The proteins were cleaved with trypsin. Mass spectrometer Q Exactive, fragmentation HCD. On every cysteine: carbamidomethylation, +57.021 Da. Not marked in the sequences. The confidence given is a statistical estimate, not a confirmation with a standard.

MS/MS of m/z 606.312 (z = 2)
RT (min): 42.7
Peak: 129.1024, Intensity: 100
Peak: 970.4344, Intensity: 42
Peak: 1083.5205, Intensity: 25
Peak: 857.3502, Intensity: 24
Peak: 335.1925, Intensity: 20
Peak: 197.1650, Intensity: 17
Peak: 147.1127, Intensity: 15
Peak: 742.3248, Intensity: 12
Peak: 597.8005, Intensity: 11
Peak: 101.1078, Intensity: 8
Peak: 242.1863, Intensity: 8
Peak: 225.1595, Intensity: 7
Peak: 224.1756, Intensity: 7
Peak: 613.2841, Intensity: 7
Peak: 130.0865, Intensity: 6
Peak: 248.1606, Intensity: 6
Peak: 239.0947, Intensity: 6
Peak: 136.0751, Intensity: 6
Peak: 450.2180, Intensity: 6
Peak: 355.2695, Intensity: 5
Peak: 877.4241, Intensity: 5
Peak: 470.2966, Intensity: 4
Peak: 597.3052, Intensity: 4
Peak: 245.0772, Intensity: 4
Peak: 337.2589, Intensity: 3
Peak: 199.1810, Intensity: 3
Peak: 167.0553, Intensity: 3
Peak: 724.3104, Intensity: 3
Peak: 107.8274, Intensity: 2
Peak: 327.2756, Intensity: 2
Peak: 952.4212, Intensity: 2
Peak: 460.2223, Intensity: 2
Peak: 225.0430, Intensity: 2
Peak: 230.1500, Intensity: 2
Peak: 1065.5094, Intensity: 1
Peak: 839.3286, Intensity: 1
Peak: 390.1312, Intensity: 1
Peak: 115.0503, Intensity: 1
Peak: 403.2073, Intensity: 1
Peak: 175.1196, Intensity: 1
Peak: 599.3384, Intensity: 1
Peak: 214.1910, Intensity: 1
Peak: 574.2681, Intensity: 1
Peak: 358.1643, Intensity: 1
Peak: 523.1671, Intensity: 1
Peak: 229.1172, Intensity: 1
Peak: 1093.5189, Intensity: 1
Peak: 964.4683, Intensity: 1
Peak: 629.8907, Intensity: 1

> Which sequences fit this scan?
KLIDEYDSTK
Reliability: 0.99

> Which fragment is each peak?
y1-H2O = 129.10; y8 = 970.43; y9 = 1083.52; y7 = 857.35; y3 = 335.19; y1 = 147.11; y6 = 742.32; p-NH3²⁺ = 597.80; a1 = 101.11; b2 = 242.19; b2-NH3 = 225.16; b2-H2O = 224.18; y5 = 613.28; y1-NH3 = 130.09; y2 = 248.16; imm. Y = 136.08; y4 = 450.22; b3 = 355.27; b7 = 877.42; b4 = 470.30; p-H2O²⁺ = 597.31; internal-DE = 245.08; b3-H2O = 337.26; y6-H2O = 724.31; a3 = 327.28; y8-H2O = 952.42; y2-H2O = 230.15; b9 = 1065.51; b5 = 599.34; a2 = 214.19; internal-DEYD = 523.17; internal-ID = 229.12; b8 = 964.47

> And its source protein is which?
Secretogranin-3 (Scg3, P47867), residues 118 to 127.

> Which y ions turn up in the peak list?
y1, y2, y3, y4, y5, y6, y7, y8 and y9.

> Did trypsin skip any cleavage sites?
1, located after K1.

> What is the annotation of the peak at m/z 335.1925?
The identity of the m/z 335.1925 peak is y3: the last 3 residues (STK), charge 1+.